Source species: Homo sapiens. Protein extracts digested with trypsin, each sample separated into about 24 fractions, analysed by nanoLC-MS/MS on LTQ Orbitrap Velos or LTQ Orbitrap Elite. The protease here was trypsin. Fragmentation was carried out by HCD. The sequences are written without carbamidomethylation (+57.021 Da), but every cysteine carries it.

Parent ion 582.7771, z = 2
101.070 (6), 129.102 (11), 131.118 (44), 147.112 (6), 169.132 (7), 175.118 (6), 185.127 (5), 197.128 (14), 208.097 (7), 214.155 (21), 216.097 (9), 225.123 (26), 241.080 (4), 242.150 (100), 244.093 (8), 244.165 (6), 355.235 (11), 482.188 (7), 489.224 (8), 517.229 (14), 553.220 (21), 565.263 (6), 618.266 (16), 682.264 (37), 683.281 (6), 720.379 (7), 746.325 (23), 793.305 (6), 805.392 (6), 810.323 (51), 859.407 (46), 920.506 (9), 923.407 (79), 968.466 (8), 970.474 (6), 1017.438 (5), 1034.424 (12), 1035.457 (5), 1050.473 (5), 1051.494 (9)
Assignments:
ion	m/z
imm Q	101.07
y1+	175.12
a2+	214.16
b2-NH3+	225.12
b2+	242.15
b3+	355.24
y3+	482.19
y4-CH4SO+	489.22
y8-H2O++	517.23
y4+	553.22
y5-CH4SO+	618.27
y5+	682.26
y6-CH4SO+	746.33
y6+	810.32
y7-CH4SO+	859.41
y7+	923.41
Best candidate: LQLQEACM[Oxidation]R (0.99)
Modifications: oxidation on M8
Chemical formula: C46H81N15O16S2
Calculated mass: 1163.5427 Da
Precursor mass error: -2.6 ppm
Source protein: Tripartite motif-containing protein 72 (TRIM72, Q6ZMU5)
Protein's organism: Homo sapiens